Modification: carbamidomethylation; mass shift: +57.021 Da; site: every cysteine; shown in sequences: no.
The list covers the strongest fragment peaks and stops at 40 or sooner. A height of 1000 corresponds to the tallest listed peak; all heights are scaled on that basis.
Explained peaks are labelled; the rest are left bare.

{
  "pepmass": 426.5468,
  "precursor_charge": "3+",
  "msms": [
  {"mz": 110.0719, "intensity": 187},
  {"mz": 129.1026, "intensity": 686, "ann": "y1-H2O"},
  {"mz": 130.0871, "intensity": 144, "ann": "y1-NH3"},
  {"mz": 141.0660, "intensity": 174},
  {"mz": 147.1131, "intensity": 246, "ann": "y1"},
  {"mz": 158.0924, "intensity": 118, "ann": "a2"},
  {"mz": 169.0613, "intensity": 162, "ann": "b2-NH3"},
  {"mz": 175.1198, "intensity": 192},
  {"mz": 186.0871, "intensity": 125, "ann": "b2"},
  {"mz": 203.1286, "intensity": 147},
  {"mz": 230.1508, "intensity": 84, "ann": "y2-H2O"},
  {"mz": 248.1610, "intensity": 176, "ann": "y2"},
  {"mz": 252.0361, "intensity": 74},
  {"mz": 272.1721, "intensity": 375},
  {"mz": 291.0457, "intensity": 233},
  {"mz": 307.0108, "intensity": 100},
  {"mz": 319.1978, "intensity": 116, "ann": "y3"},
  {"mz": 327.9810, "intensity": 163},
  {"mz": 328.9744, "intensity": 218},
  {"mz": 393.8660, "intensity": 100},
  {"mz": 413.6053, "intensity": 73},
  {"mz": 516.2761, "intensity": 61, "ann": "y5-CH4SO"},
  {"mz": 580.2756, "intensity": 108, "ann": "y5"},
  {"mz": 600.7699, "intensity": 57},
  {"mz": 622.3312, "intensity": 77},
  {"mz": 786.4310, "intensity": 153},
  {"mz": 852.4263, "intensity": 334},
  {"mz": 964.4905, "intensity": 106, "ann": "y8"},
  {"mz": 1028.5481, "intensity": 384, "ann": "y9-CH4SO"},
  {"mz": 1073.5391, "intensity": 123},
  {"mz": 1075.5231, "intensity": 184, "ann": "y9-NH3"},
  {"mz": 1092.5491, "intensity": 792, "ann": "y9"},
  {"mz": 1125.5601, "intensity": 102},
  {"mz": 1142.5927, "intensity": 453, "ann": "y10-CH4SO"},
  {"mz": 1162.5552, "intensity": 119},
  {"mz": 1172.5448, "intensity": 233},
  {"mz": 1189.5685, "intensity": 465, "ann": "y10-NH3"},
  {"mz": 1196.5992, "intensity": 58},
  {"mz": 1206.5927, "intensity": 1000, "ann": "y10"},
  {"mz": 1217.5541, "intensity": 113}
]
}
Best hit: ANQRLDNM[+15.9949]ATK
Confidence in the match: almost certain
Other contenders: nothing close
Mods: oxidation on M8; Elemental formula: C50H88N18O19S; Calculated monoisotopic mass: 1276.6194 Da; Precursor error: -0.6 ppm; Matched intensity: 61%; Protein match: Major outer membrane lipoprotein Lpp (lpp, P69778); Residues: 65-75; Taxon: Escherichia coli; Neutral mass: 1276.619 Da; Order taken from the database: R4-D6, N7-M8

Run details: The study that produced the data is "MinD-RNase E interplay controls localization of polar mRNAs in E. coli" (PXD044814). Derived from Escherichia coli. Experimental condition: strain: chi1488 (minicell-producing); material: minicells (cell poles); extract: anti-GFP pull-down of MS2-GFP-bound RNA, on-bead tryptic digest. Protease for the digest: trypsin. Measurements were performed with Q Exactive Plus as the instrument. These are deconvoluted peaks, so an ion of higher charge, the precursor included, can appear at its 1+ m/z.